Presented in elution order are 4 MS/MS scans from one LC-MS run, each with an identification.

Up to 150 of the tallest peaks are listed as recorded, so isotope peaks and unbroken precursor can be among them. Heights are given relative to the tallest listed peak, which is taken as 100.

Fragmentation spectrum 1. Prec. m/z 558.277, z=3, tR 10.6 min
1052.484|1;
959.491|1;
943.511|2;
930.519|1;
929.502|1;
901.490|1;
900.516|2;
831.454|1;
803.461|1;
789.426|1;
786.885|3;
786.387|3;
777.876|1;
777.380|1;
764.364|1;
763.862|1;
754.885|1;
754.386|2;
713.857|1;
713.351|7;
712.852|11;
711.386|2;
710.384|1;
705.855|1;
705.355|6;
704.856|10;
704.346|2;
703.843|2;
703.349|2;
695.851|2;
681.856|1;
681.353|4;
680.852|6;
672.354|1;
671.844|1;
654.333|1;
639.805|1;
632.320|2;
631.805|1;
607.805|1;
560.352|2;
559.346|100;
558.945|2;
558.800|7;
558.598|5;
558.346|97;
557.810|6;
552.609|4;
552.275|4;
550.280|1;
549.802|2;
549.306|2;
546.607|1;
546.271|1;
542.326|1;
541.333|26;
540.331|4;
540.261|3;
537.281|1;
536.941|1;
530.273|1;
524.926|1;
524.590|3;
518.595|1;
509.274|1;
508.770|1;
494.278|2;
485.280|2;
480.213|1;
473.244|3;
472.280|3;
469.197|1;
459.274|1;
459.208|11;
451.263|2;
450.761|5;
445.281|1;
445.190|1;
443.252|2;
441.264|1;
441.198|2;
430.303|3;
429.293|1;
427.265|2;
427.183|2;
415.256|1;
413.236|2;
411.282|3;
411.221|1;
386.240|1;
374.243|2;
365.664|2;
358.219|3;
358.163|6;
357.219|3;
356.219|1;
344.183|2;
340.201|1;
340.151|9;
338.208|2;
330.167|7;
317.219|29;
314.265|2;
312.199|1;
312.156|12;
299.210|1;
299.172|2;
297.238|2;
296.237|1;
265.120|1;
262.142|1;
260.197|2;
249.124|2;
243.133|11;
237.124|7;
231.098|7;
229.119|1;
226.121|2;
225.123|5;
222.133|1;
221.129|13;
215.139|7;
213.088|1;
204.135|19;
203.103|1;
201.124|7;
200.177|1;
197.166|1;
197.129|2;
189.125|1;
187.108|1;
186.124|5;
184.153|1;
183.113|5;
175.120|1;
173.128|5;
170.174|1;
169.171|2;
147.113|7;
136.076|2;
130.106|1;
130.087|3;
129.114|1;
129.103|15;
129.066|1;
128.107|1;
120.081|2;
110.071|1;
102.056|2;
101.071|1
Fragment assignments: y(1) 147.113; y(2) 262.142; y(6)^2+ 365.664; y(13)^2+ 712.852; y(14)^2+ 786.387; y(14)^3+ 524.590; b(2) 249.124; b(7) 789.426; b(14)^2+ 763.862; y(1)-H2O 129.103; y(1)-NH3 130.087; y(13)-CH4SO^2+ 680.852; y(13)-H2O^2+ 703.843; y(14)-CH4SO^2+ 754.386; y(14)-H2O^2+ 777.380; a(2) 221.129; precursor-CH4SO^3+ 536.941; precursor-H2O^3+ 552.275; imm. H 110.071; imm. F 120.081; imm. R 129.114; y(1)-H2O isotope 130.106; a(2) isotope 222.133; y(14)^3+ isotope 524.926; precursor-H2O^3+ isotope 552.609; y(13)-CH4SO^2+ isotope 681.353; y(13)-CH4SO^2+ 2nd isotope 681.856; y(13)-H2O^2+ isotope 704.346; y(13)^2+ isotope 713.351; y(13)^2+ 2nd isotope 713.857; y(14)-CH4SO^2+ isotope 754.885; b(14)^2+ isotope 764.364; y(14)-H2O^2+ isotope 777.876; y(14)^2+ isotope 786.885
Peptide: TFTVRPSPGPHSM(+15.99)DK
Match probability: 0.90
Elemental formula: C72H113N21O23S
Calculated mass: 1671.8039 Da
Share of listed intensity explained: 17%
Protein: Small ribosomal subunit protein eS4 (rps4e, P62428)
Protein positions: 27-41
Organism: Methanococcus maripaludis
Precursor neutral mass: 1671.809 Da

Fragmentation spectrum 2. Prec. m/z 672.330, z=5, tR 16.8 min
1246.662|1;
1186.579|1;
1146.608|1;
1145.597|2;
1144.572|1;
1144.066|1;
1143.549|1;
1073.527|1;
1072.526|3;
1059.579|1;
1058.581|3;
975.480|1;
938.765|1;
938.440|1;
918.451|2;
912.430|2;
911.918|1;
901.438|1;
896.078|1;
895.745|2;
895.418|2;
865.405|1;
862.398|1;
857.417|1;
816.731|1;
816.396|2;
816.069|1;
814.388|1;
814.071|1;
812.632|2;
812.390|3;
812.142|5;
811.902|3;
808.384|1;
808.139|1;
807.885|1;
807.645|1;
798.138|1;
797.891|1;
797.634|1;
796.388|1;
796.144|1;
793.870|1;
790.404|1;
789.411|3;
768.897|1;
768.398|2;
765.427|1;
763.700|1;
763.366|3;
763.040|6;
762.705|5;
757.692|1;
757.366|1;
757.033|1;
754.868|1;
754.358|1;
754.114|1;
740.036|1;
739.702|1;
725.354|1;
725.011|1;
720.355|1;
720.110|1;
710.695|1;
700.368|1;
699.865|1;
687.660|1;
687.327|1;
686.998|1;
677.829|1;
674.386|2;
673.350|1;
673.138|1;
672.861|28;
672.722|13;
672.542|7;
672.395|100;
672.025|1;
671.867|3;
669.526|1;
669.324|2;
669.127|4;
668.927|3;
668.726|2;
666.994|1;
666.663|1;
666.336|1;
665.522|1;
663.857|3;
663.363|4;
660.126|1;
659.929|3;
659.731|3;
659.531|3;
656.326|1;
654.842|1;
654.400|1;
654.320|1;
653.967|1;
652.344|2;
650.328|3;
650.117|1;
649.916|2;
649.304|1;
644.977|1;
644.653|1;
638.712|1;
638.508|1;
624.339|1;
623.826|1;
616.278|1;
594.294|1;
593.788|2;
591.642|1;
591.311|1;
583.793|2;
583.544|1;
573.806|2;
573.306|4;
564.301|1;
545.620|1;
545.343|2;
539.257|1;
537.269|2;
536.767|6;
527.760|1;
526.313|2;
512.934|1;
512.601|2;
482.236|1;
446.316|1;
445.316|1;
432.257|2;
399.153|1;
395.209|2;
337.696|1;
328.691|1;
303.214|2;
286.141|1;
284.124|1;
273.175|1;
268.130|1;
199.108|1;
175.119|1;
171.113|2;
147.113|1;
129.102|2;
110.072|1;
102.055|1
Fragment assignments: y(1) 175.119; y(2) 303.214; y(3) 432.257; y(4) 545.343; y(4)^2+ 273.175; y(5) 674.386; y(5)^2+ 337.696; y(6) 789.411; y(6)^2+ 395.209; y(7) 918.451; y(8) 975.480; y(9) 1072.526; y(9)^2+ 536.767; y(10) 1186.579; y(10)^2+ 593.788; y(11)^2+ 650.328; y(12)^2+ 699.865; y(13)^2+ 768.398; y(13)^3+ 512.601; y(14)^3+ 545.620; y(15)^3+ 591.311; y(18)^3+ 710.695; y(19)^3+ 739.702; y(21)^3+ 816.069; b(2) 171.113; b(5) 482.236; b(6) 539.257; b(7) 652.344; b(8) 765.427; b(15)^2+ 793.870; b(16)^2+ 862.398; b(17)^2+ 911.918; b(18)^3+ 653.967; b(19)^3+ 686.998; b(21)^2+ 1143.549; b(21)^3+ 762.705; b(23)^3+ 814.071; b(25)^3+ 895.418; b(26)^3+ 938.440; y(5)-H2O^2+ 328.691; y(7)-NH3 901.438; y(9)-H2O^2+ 527.760; precursor-CH4SO^5+ 659.531; precursor-H2O^5+ 668.726; precursor-NH3^5+ 668.927; int PGE 284.124; int PGED 399.153; imm. E 102.055; imm. H 110.072; y(13)^3+ isotope 512.934; y(9)^2+ isotope 537.269; y(15)^3+ isotope 591.642; y(10)^2+ isotope 594.294; precursor-CH4SO^5+ isotope 659.731; precursor-CH4SO^5+ 2nd isotope 659.929; precursor-CH4SO^5+ 3rd isotope 660.126; precursor-NH3^5+ isotope 669.127; precursor-NH3^5+ 2nd isotope 669.324; precursor-NH3^5+ 3rd isotope 669.526; b(19)^3+ isotope 687.327; b(19)^3+ 2nd isotope 687.660; y(12)^2+ isotope 700.368; y(19)^3+ isotope 740.036; b(21)^3+ isotope 763.040; y(13)^2+ isotope 768.897; y(21)^3+ isotope 816.396; y(21)^3+ 2nd isotope 816.731; b(25)^3+ isotope 895.745; b(25)^3+ 2nd isotope 896.078; y(9) isotope 1073.527
Peptide: IGSSHGIIM(+15.99)DNSDKDHVHVLNPGEDEIEKR
Match probability: 0.99
Elemental formula: C140H225N43O51S
Calculated mass: 3356.6055 Da
Share of listed intensity explained: 32%
Protein: Uncharacterized protein (MMP0760, Q6LZ69)
Protein positions: 9-38
Organism: Methanococcus maripaludis
Precursor neutral mass: 3356.614 Da

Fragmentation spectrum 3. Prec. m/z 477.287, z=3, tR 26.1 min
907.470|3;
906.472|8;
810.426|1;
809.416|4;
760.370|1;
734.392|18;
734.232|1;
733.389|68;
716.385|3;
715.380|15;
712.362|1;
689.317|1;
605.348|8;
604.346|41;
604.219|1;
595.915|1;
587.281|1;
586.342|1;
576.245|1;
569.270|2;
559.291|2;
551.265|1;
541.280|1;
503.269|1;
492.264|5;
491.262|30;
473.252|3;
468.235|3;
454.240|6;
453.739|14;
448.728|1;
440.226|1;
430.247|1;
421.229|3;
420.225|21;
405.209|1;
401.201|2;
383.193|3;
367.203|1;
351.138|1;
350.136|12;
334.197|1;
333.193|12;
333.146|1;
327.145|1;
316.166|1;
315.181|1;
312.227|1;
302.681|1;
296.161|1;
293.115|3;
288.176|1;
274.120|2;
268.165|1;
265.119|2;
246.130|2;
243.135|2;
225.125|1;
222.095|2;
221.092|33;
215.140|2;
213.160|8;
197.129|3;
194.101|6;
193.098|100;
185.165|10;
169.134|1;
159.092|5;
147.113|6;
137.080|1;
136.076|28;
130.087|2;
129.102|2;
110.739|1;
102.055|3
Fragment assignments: y(1) 147.113; y(6) 712.362; y(7) 809.416; y(7)^2+ 405.209; y(8) 906.472; y(8)^2+ 453.739; y(9)^2+ 503.269; b(2) 213.160; y(1)-H2O 129.102; y(1)-NH3 130.087; a(2) 185.165; imm. E 102.055; y(8)^2+ isotope 454.240; y(7) isotope 810.426; y(8) isotope 907.470
Peptide: LVLVVPPDHELAK
Match probability: 0.90
Elemental formula: C67H112N16O18
Calculated mass: 1428.8341 Da
Share of listed intensity explained: 13%
Protein: Transcriptional regulator, LysR Family Member (MMP1712, Q6LWJ7)
Protein positions: 166-178
Organism: Methanococcus maripaludis
Precursor neutral mass: 1428.839 Da
Probable second peptide in the scan: GYELASWK (2+), giving b(2) 221.092; y(2) 333.193; b(3) 350.136; y(3) 420.225; y(4) 491.262; y(5) 604.346; y(6) 733.389

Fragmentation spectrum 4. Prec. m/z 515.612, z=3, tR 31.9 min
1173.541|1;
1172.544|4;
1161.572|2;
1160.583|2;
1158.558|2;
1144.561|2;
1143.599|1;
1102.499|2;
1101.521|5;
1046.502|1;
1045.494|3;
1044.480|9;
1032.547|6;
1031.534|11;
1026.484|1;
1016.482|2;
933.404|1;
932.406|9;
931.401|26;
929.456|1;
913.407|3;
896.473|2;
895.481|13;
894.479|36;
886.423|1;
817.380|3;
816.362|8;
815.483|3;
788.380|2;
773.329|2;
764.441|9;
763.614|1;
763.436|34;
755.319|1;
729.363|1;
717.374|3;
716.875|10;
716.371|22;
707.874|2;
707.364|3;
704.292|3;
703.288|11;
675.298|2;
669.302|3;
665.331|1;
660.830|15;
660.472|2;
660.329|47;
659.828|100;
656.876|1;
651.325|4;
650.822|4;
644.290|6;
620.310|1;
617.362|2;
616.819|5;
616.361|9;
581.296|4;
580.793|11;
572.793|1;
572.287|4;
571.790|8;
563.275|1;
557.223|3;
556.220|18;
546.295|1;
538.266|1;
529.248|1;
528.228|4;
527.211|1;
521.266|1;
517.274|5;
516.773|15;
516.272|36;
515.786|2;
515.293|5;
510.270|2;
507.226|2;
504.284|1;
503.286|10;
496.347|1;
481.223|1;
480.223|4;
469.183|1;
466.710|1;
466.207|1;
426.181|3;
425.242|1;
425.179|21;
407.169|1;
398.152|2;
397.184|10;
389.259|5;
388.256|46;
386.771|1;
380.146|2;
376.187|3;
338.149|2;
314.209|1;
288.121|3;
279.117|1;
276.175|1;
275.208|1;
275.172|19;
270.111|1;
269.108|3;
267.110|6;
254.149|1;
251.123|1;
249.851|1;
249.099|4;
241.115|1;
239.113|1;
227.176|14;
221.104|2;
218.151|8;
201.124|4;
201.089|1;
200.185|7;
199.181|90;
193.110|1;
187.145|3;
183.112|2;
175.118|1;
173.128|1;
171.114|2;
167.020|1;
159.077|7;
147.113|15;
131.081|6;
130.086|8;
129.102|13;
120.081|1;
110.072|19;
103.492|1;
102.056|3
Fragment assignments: y(1) 147.113; y(2) 218.151; y(3) 275.172; y(4) 388.256; y(5) 503.286; y(7) 763.436; y(8) 894.479; y(9) 1031.534; y(10) 1160.583; y(10)^2+ 580.793; y(12)^2+ 659.828; y(13)^2+ 716.371; b(2) 227.176; b(3) 314.209; b(8) 929.456; y(1)-H2O 129.102; y(1)-NH3 130.086; y(2)-NH3 201.124; y(10)-H2O^2+ 571.790; y(12)-H2O^2+ 650.822; y(13)-H2O^2+ 707.364; a(2) 199.181; int SA-CO 131.081; int SA 159.077; int IG 171.114; int AE 201.089; int EH-CO 239.113; int HM-CO 241.115; int EH-H2O 249.099; int MF-CO 251.123; int EH 267.110; int HM 269.108; int SAE-H2O 270.111; int MF 279.117; int SAE 288.121; int AEH 338.149; int FID 376.187; int EHM 398.152; int SAEH 425.179; int MFID 507.226; imm. E 102.056; imm. H 110.072; imm. F 120.081; a(2) isotope 200.185; y(3) isotope 276.175; y(4) isotope 389.259; int SAEH isotope 426.181; y(10)-H2O^2+ isotope 572.287; y(10)-H2O^2+ 2nd isotope 572.793; y(10)^2+ isotope 581.296; y(12)-H2O^2+ isotope 651.325; y(12)^2+ isotope 660.329; y(12)^2+ 2nd isotope 660.830; y(13)^2+ isotope 716.875; y(13)^2+ 2nd isotope 717.374; y(7) isotope 764.441; y(8) isotope 895.481
Peptide: LISAEHMFIDIGAK
Match probability: 0.99
Elemental formula: C70H113N17O20S
Calculated mass: 1543.8069 Da
Share of listed intensity explained: 70%
Protein: Endoglucanase (MMP1116, Q6LY75)
Protein positions: 126-139
Organism: Methanococcus maripaludis
Precursor neutral mass: 1543.814 Da

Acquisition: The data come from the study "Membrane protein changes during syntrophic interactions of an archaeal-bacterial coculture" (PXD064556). The study covers Nitratidesulfovibrio vulgaris str. Hildenborough and Methanococcus maripaludis S2. Recorded for this sample: treatment: monoculture; material: whole cells; medium: CCMA medium, anaerobic, 37 °C; time: stationary phase. Proteolysis was carried out with trypsin. Instrument: Orbitrap Exploris 480, HCD.